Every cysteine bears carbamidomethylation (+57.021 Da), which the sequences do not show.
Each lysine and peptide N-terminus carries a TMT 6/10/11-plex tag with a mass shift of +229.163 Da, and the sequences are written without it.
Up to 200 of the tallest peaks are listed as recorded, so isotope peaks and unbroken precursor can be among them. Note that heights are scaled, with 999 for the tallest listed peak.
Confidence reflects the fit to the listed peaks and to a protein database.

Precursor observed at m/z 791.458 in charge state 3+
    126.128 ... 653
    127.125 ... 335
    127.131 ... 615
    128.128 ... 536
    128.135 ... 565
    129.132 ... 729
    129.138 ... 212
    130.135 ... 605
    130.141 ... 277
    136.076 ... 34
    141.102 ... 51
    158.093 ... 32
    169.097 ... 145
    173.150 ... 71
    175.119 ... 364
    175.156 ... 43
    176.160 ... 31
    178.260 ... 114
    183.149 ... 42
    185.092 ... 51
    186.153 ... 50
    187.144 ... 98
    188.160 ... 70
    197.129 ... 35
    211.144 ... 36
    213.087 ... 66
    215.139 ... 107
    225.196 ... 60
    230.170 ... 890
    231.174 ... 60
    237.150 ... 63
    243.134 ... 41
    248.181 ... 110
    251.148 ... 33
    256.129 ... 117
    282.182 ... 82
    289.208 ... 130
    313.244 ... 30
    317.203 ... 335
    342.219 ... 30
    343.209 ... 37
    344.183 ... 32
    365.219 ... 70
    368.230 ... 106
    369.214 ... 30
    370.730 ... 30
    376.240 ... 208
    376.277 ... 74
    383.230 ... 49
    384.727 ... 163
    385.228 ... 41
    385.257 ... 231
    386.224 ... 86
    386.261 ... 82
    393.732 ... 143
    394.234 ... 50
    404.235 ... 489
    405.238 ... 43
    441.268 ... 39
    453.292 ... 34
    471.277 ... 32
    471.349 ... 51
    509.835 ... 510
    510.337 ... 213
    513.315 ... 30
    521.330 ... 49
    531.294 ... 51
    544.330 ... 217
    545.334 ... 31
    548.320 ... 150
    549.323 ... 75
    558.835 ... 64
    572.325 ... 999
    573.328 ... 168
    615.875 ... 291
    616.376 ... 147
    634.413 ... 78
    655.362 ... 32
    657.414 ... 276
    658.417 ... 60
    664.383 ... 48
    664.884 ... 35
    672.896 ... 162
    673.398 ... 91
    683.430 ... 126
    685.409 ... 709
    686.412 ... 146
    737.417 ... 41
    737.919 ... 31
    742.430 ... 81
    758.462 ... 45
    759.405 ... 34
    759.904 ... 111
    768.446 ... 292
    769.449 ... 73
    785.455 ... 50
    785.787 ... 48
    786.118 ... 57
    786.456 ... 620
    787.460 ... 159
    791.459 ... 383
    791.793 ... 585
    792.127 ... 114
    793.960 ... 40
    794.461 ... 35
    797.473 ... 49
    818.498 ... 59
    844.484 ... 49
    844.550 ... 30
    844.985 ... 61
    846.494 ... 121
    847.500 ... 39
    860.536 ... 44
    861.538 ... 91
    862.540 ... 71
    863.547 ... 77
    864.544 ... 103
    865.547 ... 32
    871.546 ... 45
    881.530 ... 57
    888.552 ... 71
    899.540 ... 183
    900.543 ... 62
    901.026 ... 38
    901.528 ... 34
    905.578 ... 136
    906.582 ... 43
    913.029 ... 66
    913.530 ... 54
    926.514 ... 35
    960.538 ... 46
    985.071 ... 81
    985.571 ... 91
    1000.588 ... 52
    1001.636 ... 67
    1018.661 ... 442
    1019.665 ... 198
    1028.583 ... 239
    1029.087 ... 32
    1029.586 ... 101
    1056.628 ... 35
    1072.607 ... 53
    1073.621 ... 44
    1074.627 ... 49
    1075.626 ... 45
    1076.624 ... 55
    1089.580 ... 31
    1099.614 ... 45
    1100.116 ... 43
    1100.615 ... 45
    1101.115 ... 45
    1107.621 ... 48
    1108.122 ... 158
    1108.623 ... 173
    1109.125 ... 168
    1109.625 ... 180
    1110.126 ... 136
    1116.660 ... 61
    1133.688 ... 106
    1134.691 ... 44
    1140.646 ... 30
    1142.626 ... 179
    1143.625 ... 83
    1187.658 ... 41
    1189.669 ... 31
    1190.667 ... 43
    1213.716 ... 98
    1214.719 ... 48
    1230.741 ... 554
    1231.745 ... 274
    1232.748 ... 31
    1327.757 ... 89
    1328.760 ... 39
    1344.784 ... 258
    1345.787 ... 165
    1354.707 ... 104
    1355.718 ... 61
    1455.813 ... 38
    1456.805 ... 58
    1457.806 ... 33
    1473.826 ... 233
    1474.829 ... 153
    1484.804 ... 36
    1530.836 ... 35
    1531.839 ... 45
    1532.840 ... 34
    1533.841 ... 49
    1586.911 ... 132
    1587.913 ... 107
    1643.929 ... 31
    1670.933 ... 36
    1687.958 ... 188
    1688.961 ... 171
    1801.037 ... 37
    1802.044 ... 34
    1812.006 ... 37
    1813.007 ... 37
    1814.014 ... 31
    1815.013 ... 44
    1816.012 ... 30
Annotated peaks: 175.12 y1, 385.26 y3, 548.32 y4, 905.58 y5, 453.29 y5^2+, 1018.66 y6, 509.84 y6^2+, 1133.69 y7, 1230.74 y8, 615.88 y8^2+, 1344.78 y9, 672.90 y9^2+, 1473.83 y10, 737.42 y10^2+, 1586.91 y11, 793.96 y11^2+, 1687.96 y12, 844.48 y12^2+, 1801.04 y13, 901.03 y13^2+, 985.07 y15^2+, 317.20 b1, 404.24 b2, 572.33 b4, 685.41 b5, 786.46 b6, 899.54 b7, 1028.58 b8, 1142.63 b9, 1354.71 b11, 913.03 b13^2+, 158.09 y1-NH3, 368.23 y3-NH3, 531.29 y4-NH3, 888.55 y5-NH3, 1001.64 y6-NH3, 1116.66 y7-NH3, 558.84 y7-NH3^2+, 1213.72 y8-NH3, 1327.76 y9-NH3, 664.38 y9-NH3^2+, 1455.81 y10-H2O, 1456.81 y10-NH3, 1670.93 y12-NH3, 386.22 b2-H2O, 768.45 b6-H2O, 881.53 b7-H2O, 289.21 a1, 376.24 a2, 544.33 a4, 657.41 a5, 758.46 a6, 871.55 a7, 1000.59 a8, 785.46 prec-H2O^3+, 791.46 prec^3+, 141.10 internal PA-CO, 169.10 internal PA, 183.15 internal PL-CO, 185.09 internal SP, 187.14 internal IT-CO, 197.13 internal IT-H2O, 211.14 internal PL, 213.09 internal PD, 215.14 internal IT, 243.13 internal LE, 256.13 internal SPA, 282.18 internal PAI, 344.18 internal TLE, 369.21 internal SPAI, 383.23 internal PAIT, 471.35 internal IK, 521.33 internal KY, 634.41 internal IKY, 683.43 internal PDIK, 846.49 internal PDIKY, 136.08 imm. Y, 230.17 intact tag, 126.13 tag reporter, 127.13 tag reporter, 127.13 tag reporter, 128.13 tag reporter, 128.14 tag reporter, 129.13 tag reporter, 129.14 tag reporter, 130.14 tag reporter, 130.14 tag reporter, 231.17 intact tag M+1, 386.26 y3 M+1, 405.24 b2 M+1, 510.34 y6^2+ M+1, 545.33 a4 M+1, 549.32 y4 M+1, 573.33 b4 M+1, 616.38 y8^2+ M+1, 658.42 a5 M+1, 664.88 y9-NH3^2+ M+1, 673.40 y9^2+ M+1, 686.41 b5 M+1, 737.92 y10^2+ M+1, 769.45 b6-H2O M+1, 785.79 prec-H2O^3+ M+1, 786.12 prec-H2O^3+ M+2, 787.46 b6 M+1, 791.79 prec^3+ M+1, 792.13 prec^3+ M+2, 794.46 y11^2+ M+1, 844.99 y12^2+ M+1, 847.50 internal PDIKY M+1, 900.54 b7 M+1, 901.53 y13^2+ M+1, 906.58 y5 M+1, 913.53 b13^2+ M+1, 985.57 y15^2+ M+1, 1019.67 y6 M+1, 1029.59 b8 M+1, 1134.69 y7 M+1, 1143.63 b9 M+1, 1214.72 y8-NH3 M+1, 1231.75 y8 M+1, 1232.75 y8 M+2, 1328.76 y9-NH3 M+1, 1345.79 y9 M+1, 1355.72 b11 M+1, 1457.81 y10-NH3 M+1, 1474.83 y10 M+1, 1587.91 y11 M+1, 1688.96 y12 M+1, 1802.04 y13 M+1
Peptide: SSPAITLENPDIKYPLR
Match probability: 99%
Molecular formula: C102[13C]8H180N24[15N]2O31
Theoretical neutral mass: 2371.3517 Da
Matched intensity: 84%
Measured neutral mass: 2371.352 Da
Residues the ladder does not order: P3-A4, P15-L16

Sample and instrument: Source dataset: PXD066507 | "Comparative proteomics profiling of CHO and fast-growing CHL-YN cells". organism=Cricetulus griseus. Sample details: tmt channels: CHO-K1-IgG cells, CHL-YN-IgG cells, lung tissue (triplicates); fraction: 12. The peptides come from proteins digested with trypsin. Fragmentation was carried out by HCD, with Orbitrap Fusion Lumos as the instrument.